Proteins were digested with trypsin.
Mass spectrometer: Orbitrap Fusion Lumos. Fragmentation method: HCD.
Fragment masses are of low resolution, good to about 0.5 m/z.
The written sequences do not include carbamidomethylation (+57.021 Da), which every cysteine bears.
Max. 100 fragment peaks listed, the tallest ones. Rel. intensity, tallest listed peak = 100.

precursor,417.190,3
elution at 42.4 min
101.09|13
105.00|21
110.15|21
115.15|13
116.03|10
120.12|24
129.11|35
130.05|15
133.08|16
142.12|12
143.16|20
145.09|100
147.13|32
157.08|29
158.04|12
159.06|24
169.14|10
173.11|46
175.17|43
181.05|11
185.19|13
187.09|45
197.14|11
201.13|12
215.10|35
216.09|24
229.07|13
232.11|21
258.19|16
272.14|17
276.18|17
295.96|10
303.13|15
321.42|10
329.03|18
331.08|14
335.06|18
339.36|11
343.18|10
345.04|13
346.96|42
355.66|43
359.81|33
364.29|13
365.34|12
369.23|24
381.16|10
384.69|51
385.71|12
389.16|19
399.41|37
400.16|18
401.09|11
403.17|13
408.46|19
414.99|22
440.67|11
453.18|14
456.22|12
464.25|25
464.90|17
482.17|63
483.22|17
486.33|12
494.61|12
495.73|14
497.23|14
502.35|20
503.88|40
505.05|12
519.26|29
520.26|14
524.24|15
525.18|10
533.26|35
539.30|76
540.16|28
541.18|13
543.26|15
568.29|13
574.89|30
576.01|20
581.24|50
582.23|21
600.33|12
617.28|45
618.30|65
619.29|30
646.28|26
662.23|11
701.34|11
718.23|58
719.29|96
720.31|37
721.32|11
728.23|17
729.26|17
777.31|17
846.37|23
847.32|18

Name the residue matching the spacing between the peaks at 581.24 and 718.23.
A difference of 136.99 is observed; it matches histidine (H), residue mass 137.06.

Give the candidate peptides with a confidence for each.
TAACQHVFCR
Estimated probability: 0.99

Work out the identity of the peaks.
175.17: y1 +R | 482.17: y3 +FC | 581.24: y4 +V | 718.23: y5 +H | 359.81: y5++ | 846.37: y6 +Q | 503.88: y7++ +C | 539.30: y8++ +A | 574.89: y9++ +A | 173.11: b2 +TA | 384.69: b7++ | 145.09: a2 | 335.06: y2 or b6++ | 110.15: imm. H | 120.12: imm. F | 483.22: y3 13C | 582.23: y4 13C

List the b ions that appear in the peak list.
b2 and b7.